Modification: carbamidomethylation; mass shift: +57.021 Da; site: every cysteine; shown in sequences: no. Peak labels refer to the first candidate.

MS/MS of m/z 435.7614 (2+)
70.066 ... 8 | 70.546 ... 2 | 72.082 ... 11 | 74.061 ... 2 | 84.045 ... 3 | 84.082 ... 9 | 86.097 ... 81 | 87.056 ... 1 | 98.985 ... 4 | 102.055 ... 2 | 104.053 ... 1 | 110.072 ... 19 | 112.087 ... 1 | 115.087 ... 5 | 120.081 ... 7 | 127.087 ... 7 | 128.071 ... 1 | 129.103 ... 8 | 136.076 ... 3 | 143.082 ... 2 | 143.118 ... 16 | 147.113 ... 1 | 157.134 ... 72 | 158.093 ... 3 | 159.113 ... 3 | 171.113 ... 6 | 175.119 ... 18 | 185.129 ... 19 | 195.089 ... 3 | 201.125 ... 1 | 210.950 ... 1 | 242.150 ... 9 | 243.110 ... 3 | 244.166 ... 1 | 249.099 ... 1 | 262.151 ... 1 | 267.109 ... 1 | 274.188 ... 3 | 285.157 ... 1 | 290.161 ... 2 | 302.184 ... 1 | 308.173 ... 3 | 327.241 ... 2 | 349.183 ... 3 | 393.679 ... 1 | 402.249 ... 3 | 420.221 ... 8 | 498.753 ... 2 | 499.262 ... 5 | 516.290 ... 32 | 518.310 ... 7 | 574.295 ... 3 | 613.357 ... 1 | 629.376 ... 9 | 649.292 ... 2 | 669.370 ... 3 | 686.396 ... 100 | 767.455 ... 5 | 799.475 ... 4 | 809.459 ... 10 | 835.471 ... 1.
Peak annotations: 175.12 is y1 +R; 274.19 is y2 +V; 402.25 is y3 +Q; 516.29 is y4 +N; 629.38 is y5 +I; 686.40 is y6 +G; 799.48 is y7 +L; 185.13 is b2 +AL; 242.15 is b3 +G; 158.09 is y1-NH3; 499.26 is y4-NH3; 669.37 is y6-NH3; 157.13 is a2; 143.12 is int LG-CO; 171.11 is int LG; 243.11 is int NQ; 285.16 is int GIN; 72.08 is immonium V; 84.05 is immonium Q-NH3; 86.10 is immonium L/I; 87.06 is immonium N; 112.09 is immonium R-NH3
Top hit: ALGINQVR
Posterior probability: 0.99
Next best: none in contention
Elemental formula: C37H67N13O11 | Cleavages seen: 7 of 7 | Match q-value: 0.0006 | Measured neutral mass: 869.508 Da | Residues the ladder does not order: none

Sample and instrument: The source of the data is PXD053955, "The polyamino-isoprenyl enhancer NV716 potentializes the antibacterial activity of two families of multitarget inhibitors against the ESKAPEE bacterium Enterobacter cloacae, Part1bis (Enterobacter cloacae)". The sample analysed here came from Enterobacter cloacae. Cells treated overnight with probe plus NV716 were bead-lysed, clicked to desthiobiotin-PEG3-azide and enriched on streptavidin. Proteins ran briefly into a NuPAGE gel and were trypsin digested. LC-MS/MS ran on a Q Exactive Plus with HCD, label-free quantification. Sample details: strain: ATCC 23355; material: cell lysate; extract: streptavidin enrichment of click-labelled proteins. The enzyme used for digestion was trypsin. The instrument was Q Exactive Plus. Fragment peaks have been charge-reduced to 1+ wherever their charge could be determined.